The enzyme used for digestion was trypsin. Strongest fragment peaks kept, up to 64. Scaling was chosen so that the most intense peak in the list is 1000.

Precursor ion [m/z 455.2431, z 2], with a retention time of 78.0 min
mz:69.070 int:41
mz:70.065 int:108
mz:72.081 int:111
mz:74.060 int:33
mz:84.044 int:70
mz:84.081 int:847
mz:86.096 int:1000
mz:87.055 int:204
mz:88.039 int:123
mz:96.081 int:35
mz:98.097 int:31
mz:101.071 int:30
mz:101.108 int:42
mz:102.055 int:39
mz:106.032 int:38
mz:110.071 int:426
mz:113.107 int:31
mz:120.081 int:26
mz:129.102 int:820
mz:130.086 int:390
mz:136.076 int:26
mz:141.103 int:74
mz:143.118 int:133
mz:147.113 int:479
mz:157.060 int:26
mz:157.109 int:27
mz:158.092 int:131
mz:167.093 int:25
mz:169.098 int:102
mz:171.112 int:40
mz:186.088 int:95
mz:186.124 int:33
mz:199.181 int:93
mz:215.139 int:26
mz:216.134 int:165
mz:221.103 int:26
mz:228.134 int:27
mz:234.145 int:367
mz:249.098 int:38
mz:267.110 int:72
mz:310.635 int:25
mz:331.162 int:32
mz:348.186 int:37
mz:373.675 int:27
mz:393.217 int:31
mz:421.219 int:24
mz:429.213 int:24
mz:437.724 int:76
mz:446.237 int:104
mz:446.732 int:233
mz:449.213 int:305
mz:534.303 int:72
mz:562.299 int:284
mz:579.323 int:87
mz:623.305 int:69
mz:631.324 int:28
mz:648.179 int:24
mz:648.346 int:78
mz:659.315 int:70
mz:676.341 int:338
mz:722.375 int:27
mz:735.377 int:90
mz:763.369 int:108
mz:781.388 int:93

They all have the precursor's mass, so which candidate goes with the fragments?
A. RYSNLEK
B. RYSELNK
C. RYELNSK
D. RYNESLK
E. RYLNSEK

C, that is, RYELNSK. The matched b and y ions number 2 for A, 2 for B, 7 for C, 2 for D and 2 for E.

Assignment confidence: very likely, 90%
Ion assignments: {"84.044": "imm(E-H2O)", "84.081": "imm(K-NH3)", "86.096": "imm(L/I)", "87.055": "imm(N)", "101.108": "imm(K)", "102.055": "imm(E)", "129.102": "y1-H2O", "130.086": "y1-NH3", "136.076": "imm(Y)", "147.113": "y1", "216.134": "y2-H2O", "228.134": "int(LN)", "234.145": "y2", "331.162": "y3-NH3", "348.186": "y3", "373.675": "b6-NH3++", "421.219": "a3", "446.237": "precursor-H2O++", "446.732": "precursor-NH3++", "449.213": "b3", "534.303": "a4", "562.299": "b4", "648.346": "a5", "659.315": "b5-NH3", "676.341": "b5", "735.377": "a6", "763.369": "b6"}